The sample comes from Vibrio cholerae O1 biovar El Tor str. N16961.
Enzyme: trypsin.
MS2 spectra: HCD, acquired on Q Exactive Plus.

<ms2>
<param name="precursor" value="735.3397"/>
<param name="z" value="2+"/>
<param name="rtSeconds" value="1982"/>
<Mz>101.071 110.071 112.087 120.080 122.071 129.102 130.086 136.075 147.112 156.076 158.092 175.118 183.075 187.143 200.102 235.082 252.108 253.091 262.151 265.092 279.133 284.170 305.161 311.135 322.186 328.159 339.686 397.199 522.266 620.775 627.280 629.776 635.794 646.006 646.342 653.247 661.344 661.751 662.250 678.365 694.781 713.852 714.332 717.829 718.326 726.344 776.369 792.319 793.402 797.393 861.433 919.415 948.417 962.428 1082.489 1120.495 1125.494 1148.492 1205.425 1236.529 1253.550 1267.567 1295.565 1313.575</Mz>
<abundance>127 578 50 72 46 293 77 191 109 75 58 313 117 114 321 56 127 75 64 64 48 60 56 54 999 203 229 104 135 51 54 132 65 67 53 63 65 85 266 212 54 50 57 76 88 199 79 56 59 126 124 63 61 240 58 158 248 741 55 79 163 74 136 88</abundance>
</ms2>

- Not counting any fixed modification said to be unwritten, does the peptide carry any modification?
  None.

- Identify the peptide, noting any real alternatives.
  AQQYGEDRAEFR
Match probability: 99%

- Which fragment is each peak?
  175.118 (y1), 322.186 (y2), 522.266 (y4), 678.365 (y5), 793.402 (y6), 397.199 (y6++), 635.794 (y10++), 200.102 (b2), 328.159 (b3), 792.319 (b7), 948.417 (b8), 1148.492 (b10), 1295.565 (b11), 158.092 (y1-NH3), 305.161 (y2-NH3), 661.344 (y5-NH3), 776.369 (y6-NH3), 962.428 (y8-NH3), 1125.494 (y9-NH3), 1253.550 (y10-NH3), 627.280 (y10-NH3++), 183.075 (b2-NH3), 311.135 (b3-NH3), 1120.495 (a10), 1267.567 (a11), 101.071 (immonium Q), 112.087 (immonium R-NH3), 120.080 (immonium F), 136.075 (immonium Y)